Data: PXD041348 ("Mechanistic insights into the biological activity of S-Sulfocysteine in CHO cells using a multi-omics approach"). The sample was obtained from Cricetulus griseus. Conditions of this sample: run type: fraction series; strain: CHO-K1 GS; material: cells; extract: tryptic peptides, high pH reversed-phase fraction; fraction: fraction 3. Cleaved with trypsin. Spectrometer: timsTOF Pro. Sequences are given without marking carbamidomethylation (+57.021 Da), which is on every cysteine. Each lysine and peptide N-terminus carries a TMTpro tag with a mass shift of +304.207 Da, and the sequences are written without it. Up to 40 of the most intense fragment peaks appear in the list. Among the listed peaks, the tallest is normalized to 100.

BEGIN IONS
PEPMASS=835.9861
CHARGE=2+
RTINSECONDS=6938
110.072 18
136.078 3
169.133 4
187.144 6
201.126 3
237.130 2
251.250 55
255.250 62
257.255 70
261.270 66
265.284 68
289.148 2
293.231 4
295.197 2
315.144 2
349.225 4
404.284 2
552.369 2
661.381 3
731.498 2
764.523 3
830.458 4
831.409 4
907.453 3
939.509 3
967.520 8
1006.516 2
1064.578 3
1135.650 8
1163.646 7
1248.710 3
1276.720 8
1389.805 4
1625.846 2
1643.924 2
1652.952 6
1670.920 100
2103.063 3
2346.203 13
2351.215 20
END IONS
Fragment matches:
ion	m/z
y2	552.369
b3	661.381
y4	764.523
b5	907.453
b6	1006.516
Suggested sequence: EQVMDVLTK
Estimated probability: 90%
Chemical formula: C61[13C]14H129N13[15N]4O22S
Calculated monoisotopic mass: 1669.9570 Da
Matched intensity: 2%
Bonds covered: 4 of 8
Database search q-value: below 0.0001